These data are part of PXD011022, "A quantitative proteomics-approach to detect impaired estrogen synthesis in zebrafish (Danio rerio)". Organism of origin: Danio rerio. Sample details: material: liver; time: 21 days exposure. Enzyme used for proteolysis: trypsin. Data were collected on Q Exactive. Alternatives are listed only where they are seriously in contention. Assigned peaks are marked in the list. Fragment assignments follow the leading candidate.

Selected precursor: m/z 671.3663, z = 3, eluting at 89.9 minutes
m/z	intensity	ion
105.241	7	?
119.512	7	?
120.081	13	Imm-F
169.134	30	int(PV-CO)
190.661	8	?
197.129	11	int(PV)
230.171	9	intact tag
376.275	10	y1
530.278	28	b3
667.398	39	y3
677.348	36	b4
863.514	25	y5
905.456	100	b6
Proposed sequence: [+229.1629]-NGEFIDLMPVYQK[+229.1629]
Match probability: 99%
Not ruled out: nothing close
Mods: a TMT 6/10/11-plex tag on the N-terminus and a TMT 6/10/11-plex tag on K13 | Formula: C87[13C]8H148N18[15N]2O25S | Share of listed intensity explained: 93% | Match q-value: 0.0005 | Protein match: Complement factor H (cfh, E2FHP4) | Location: 212-224